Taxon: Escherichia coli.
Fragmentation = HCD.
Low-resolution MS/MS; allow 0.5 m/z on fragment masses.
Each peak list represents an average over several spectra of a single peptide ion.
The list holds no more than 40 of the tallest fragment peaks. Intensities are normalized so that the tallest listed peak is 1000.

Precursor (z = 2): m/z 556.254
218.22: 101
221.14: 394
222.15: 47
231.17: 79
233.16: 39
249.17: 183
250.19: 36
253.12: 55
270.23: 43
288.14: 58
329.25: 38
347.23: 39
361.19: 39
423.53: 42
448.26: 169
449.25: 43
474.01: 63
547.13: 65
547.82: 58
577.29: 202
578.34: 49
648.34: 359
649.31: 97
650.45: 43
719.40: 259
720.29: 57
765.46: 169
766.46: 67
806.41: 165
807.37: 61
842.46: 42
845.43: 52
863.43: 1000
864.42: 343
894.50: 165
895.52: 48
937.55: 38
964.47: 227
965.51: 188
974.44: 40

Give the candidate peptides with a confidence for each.
FTGSAAESADR [0.99]

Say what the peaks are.
ion	m/z
a2	221.14
b2-18	231.17
b2	249.17
b3-18	288.14
y3	361.19
y4	448.26
y4 13C	449.25
y5	577.29
y5 13C	578.34
y6	648.34
y6 13C	649.31
y7	719.40
y7 13C	720.29
y8	806.41
y8 13C	807.37
y9-18	845.43
y9	863.43
y9 13C	864.42
b10	937.55
y10	964.47

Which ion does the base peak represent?
The signal at m/z 863.43 corresponds to y9, namely the last 9 residues (GSAAESADR), charge 1+.